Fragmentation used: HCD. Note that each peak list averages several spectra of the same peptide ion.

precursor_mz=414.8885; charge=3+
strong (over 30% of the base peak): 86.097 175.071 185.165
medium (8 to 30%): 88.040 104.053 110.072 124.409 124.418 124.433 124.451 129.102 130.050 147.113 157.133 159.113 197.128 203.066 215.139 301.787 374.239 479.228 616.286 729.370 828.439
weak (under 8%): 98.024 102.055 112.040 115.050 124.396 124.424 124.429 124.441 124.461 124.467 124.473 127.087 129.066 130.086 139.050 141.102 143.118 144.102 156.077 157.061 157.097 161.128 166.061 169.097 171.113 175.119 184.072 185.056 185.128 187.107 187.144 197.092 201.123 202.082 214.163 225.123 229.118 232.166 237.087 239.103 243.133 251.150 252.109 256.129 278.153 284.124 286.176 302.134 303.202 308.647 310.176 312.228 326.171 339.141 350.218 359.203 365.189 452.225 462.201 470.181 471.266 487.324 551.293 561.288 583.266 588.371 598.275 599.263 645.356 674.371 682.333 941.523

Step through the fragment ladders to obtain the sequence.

The precursor is at m/z 414.8885, its charge is 3+, and its neutral mass is 1241.644 Da.

y ions in order from the C-terminus, measured from water plus a proton (19.018):
y1 147.113: +128.095 = K
y2 278.153: +131.040 = M
y3 365.189: +87.036 = S
y4 479.228: +114.039 = N
y5 616.286: +137.058 = H
y6 729.370: +113.084 = L/I
y7 828.439: +99.069 = V
y8 941.523: +113.084 = L/I
Between the last y ion and the whole peptide (MH+): 301.13 = an unread stretch

From the N-terminus, the b series, with one proton (1.007) as its origin:
b2 203.066: +202.059 = a gap that could be A + M, or C + V, or D + S
b3 302.134: +99.068 = V

What the steps support is <gap 202.059>VLVLHNSMK; they leave the rest open. Leu and Ile weigh the same, so both are written L.

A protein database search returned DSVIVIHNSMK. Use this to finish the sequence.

202.059 Da is DS, whose residues add up to 202.059.
Peptide mass: 1241.644 Da (calculated).

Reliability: high
Identified fragments: {"147.11": "y1", "278.15": "y2", "365.19": "y3", "479.23": "y4", "616.29": "y5", "308.65": "y5(2+)", "729.37": "y6", "828.44": "y7", "941.52": "y8", "471.27": "y8(2+)", "203.07": "b2", "302.13": "b3", "129.10": "y1-18", "130.09": "y1-17", "462.20": "y4-17", "598.28": "y5-18", "599.26": "y5-17", "185.06": "b2-18", "284.12": "b3-18", "88.04": "a1", "175.07": "a2", "159.11": "internal-SV-28", "169.10": "internal-SV-18", "184.07": "internal-NS-18", "187.11": "internal-SV", "202.08": "internal-NS", "251.15": "internal-IH", "252.11": "internal-HN", "312.23": "internal-VIV", "339.14": "internal-HNS", "350.22": "internal-VIH", "452.23": "internal-IHNS", "470.18": "internal-HNSM", "86.10": "immonium L/I", "104.05": "immonium M", "110.07": "immonium H"}